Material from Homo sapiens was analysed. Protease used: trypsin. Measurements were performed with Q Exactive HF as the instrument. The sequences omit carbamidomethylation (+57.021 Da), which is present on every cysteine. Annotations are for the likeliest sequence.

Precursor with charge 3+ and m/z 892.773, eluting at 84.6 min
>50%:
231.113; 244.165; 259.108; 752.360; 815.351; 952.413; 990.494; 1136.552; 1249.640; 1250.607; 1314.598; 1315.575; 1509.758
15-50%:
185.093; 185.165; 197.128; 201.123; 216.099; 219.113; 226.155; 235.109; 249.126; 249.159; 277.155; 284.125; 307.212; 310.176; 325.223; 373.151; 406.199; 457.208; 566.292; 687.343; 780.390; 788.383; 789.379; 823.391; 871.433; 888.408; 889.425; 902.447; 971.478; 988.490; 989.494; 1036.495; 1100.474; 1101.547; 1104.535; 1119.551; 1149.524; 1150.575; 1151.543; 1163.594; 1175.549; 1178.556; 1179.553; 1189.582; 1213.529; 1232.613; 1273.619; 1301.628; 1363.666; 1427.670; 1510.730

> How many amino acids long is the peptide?
Residue count: 22.

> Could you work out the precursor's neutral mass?
The expression (m/z − 1.00728) × 3 evaluates to 2675.297 Da.

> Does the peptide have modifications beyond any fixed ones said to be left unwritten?
Yes: oxidation on M20.

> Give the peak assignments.
y2+ +YK 310.18, y3+ +M(ox) 457.21, y6+ +TEQ 815.35, y7+ +H 952.41, y9+ +NF 1213.53, y10+ +T 1314.60, y11+ +I 1427.67, b2+ +KP 226.16, b3+ +V 325.22, b7+ 789.38, b8+ +I 902.45, b9+ +S 989.49, b10+ +F 1136.55, b11+ +L 1249.64, y9-CH4SO+ 1149.52, y11-CH4SO+ 1363.67, b3-H2O+ 307.21, b9-H2O+ 971.48, b10-NH3+ 1119.55, b11-NH3+ 1232.61, b19-H2O++ 1101.55, b20-NH3++ 1175.55, p-CH4SO+++ 871.43, b9+ 13C 990.49

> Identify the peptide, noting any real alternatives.
1) KPVEGYDISFLITNFHTEQM(ox)YK	0.99

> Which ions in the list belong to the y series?
y2, y3, y6, y7, y9, y10 and y11.

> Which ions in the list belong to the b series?
b2, b3, b7, b8, b9, b10 and b11.

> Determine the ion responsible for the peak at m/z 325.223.
The peak at m/z 325.223 is assigned to b3+, which represents the first 3 residues (KPV), charge 1+.

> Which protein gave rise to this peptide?
Actin-related protein 2/3 complex subunit 4 (ARPC4, P59998), residues 107 to 128.